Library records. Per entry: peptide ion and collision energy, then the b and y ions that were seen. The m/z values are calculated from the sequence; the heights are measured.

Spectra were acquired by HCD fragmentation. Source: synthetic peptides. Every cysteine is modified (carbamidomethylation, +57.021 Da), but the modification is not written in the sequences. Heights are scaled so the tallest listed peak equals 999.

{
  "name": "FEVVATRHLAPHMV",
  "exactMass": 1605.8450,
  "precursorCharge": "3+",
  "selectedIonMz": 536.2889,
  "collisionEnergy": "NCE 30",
  "mz": [118.086, 249.127, 277.118, 376.187, 386.186, 470.754, 483.238, 531.287, 554.276, 562.814, 566.806, 611.341, 616.340, 665.874, 679.870, 730.396, 804.419, 1124.621, 1132.604],
  "intensity": [60, 849, 789, 130, 70, 20, 300, 70, 80, 50, 320, 20, 569, 999, 180, 270, 20, 40, 30],
  "ion": ["y1", "y2", "b2", "b3", "y3", "b8++", "y4", "y9++", "y5", "b10++", "y10++", "b11++", "y11++", "y12++", "b12++", "y13++", "y7", "b10", "y10"]
}

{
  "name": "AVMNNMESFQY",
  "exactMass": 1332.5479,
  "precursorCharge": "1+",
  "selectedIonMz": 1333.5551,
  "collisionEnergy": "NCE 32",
  "mz": [171.113, 302.153, 310.140, 416.196, 457.208, 530.239, 661.280, 790.322, 877.354, 918.366],
  "intensity": [440, 380, 300, 460, 100, 999, 799, 140, 140, 120],
  "ion": ["b2", "b3", "y2", "b4", "y3", "b5", "b6", "b7", "b8", "y7"]
}

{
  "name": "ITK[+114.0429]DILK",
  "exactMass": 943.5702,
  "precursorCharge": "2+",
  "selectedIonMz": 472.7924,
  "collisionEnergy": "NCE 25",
  "mz": [147.113, 215.139, 260.197, 365.727, 373.281, 416.250, 457.277, 488.308, 572.304, 685.388, 730.446, 798.472, 831.493],
  "intensity": [420, 440, 200, 50, 150, 480, 40, 140, 160, 240, 829, 190, 999],
  "ion": ["y1", "b2", "y2", "y5++", "y3", "y6++", "b3", "y4", "b4", "b5", "y5", "b6", "y6"]
}

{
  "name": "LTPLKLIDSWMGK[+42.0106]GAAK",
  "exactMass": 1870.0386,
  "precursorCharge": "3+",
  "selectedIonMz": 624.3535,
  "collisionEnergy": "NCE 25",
  "mz": [147.113, 215.139, 218.150, 346.208, 352.692, 445.731, 573.336, 704.376, 723.892, 828.961, 879.485, 977.487, 981.598, 1092.514, 1167.677],
  "intensity": [10, 200, 10, 10, 50, 20, 220, 150, 40, 999, 40, 50, 20, 30, 20],
  "ion": ["y1", "b2", "y2", "y4", "y7++", "y8++", "y6", "y7", "y13++", "y15++", "y16++", "y9", "b9", "y10", "b10"]
}

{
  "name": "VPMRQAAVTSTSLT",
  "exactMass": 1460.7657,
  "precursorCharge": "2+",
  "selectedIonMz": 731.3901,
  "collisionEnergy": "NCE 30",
  "mz": [120.066, 197.128, 233.150, 320.182, 328.169, 377.705, 421.229, 427.239, 477.763, 484.270, 508.261, 521.279, 571.803, 609.309, 612.329, 615.319, 671.861, 681.856, 683.366, 708.377, 754.403, 853.471, 954.519, 1041.551, 1142.599, 1229.631, 1265.652, 1342.715, 1362.705],
  "intensity": [83, 48, 369, 71, 48, 226, 59, 274, 404, 59, 48, 202, 59, 71, 59, 83, 36, 24, 166, 12, 523, 999, 452, 226, 226, 380, 24, 24, 12],
  "ion": ["y1", "b2", "y2", "y3", "b3", "b7++", "y4", "b8++", "b9++", "b4", "y5", "b10++", "b11++", "y6", "b5", "b12++", "b13++", "y13++", "b6", "y7", "b7", "b8", "b9", "b10", "b11", "b12", "y12", "b13", "y13"]
}

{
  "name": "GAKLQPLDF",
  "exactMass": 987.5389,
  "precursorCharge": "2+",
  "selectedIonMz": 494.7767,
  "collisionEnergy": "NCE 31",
  "mz": [129.066, 166.086, 249.655, 257.161, 281.113, 298.182, 370.245, 394.197, 412.237, 491.250, 498.303, 595.356, 619.309, 708.440, 823.467, 860.488],
  "intensity": [50, 669, 70, 70, 609, 190, 270, 40, 20, 559, 999, 80, 10, 250, 270, 50],
  "ion": ["b2", "y1", "b5++", "b3", "y2", "b6++", "b4", "y3", "b8++", "y4", "b5", "b6", "y5", "b7", "b8", "y7"]
}

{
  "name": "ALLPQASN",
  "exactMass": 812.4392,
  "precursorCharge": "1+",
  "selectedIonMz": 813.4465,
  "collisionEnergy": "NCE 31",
  "mz": [133.061, 185.128, 220.093, 291.130, 298.213, 419.188, 516.241, 594.361, 629.325],
  "intensity": [30, 90, 30, 30, 30, 50, 999, 40, 90],
  "ion": ["y1", "b2", "y2", "y3", "b3", "y4", "y5", "b6", "y6"]
}

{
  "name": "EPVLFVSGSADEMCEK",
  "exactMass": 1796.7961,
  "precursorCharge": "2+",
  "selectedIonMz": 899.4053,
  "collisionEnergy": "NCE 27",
  "mz": [147.113, 227.103, 276.155, 326.171, 436.186, 439.255, 567.227, 586.324, 680.281, 685.392, 696.269, 736.823, 772.424, 811.296, 834.884, 882.333, 969.365, 1026.387, 1113.419, 1212.487, 1359.556, 1472.640, 1571.708],
  "intensity": [20, 40, 20, 90, 100, 150, 80, 140, 20, 120, 100, 20, 30, 70, 30, 90, 100, 380, 999, 599, 509, 190, 30],
  "ion": ["y1", "b2", "y2", "b3", "y3", "b4", "y4", "b5", "y12++", "b6", "y5", "y13++", "b7", "y6", "y15++", "y7", "y8", "y9", "y10", "y11", "y12", "y13", "y14"]
}

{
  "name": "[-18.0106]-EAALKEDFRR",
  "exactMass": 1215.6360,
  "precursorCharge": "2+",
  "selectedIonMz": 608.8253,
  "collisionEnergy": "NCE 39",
  "mz": [175.119, 183.076, 254.114, 331.220, 361.683, 367.198, 425.730, 478.288, 482.272, 495.293, 517.791, 521.769, 553.309, 593.315, 624.335, 722.358, 739.362, 850.453, 886.430, 1042.532],
  "intensity": [999, 20, 60, 20, 30, 60, 210, 380, 140, 20, 100, 20, 20, 140, 170, 130, 220, 80, 10, 150],
  "ion": ["y1", "b2", "b3", "y2", "y5++", "b4", "y6++", "y3", "y7++", "b5", "y8++", "b9++", "y9++", "y4", "b6", "y5", "b7", "y6", "b8", "b9"]
}

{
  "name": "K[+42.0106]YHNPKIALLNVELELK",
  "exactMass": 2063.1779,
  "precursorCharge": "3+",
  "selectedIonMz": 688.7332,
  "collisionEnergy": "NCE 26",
  "mz": [147.113, 260.197, 405.716, 462.259, 497.777, 502.324, 554.319, 585.278, 610.861, 631.366, 730.435, 844.477, 866.012, 903.001, 957.562, 1070.646, 1141.683],
  "intensity": [210, 380, 539, 450, 529, 110, 879, 150, 450, 170, 210, 999, 210, 579, 849, 210, 430],
  "ion": ["y1", "y2", "b6++", "b7++", "b8++", "y4", "b9++", "b4", "b10++", "y5", "y6", "y7", "y15++", "b15++", "y8", "y9", "y10"]
}

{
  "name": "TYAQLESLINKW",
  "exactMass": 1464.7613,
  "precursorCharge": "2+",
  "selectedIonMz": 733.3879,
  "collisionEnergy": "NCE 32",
  "mz": [205.097, 265.118, 333.192, 336.155, 447.235, 464.214, 560.319, 577.298, 673.403, 706.341, 760.435, 793.373, 889.478, 906.457, 1002.562, 1019.541, 1130.620, 1201.658],
  "intensity": [90, 999, 320, 310, 440, 180, 190, 110, 100, 30, 320, 40, 400, 50, 490, 20, 180, 490],
  "ion": ["y1", "b2", "y2", "b3", "y3", "b4", "y4", "b5", "y5", "b6", "y6", "b7", "y7", "b8", "y8", "b9", "y9", "y10"]
}